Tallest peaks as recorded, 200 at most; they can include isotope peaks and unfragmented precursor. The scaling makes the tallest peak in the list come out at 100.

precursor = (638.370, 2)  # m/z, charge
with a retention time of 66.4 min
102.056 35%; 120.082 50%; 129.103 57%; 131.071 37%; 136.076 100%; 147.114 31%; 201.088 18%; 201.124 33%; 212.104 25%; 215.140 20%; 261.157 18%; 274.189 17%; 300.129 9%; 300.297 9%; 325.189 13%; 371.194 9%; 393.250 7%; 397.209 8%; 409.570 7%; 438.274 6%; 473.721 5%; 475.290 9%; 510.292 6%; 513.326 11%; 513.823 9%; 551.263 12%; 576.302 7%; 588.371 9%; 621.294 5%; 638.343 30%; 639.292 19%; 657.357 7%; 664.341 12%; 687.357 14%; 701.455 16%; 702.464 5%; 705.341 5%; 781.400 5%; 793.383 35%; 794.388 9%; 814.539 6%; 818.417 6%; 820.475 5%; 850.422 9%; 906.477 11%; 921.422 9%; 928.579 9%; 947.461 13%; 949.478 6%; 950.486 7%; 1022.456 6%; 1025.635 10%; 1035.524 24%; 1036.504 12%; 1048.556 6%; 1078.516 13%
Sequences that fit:
1. YSPNILLTLNK - almost certain, 99%
Modifications: none | Elemental formula: C59H98N14O17 | Calculated monoisotopic mass: 1274.7234 Da | Cleavages seen: 8 of 10
Matched peaks: 136.076 immonium Y; 129.103 y1-H2O; 147.114 y1; 261.157 y2; 701.455 y6; 325.189 internal PNI; 513.326 y9++; 1025.635 y9; 513.823 y9++ isotope; 475.290 y4; 588.371 y5; 928.579 y8; 438.274 internal PNIL; 814.539 y7; 702.464 y6 isotope

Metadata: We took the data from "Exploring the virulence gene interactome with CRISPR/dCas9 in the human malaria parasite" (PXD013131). Sample: Plasmodium falciparum 3D7. Sample details: strain: 3D7. Peptides were produced with trypsin as the protease. For these measurements the instrument was Q Exactive HF-X and fragmentation was done by HCD.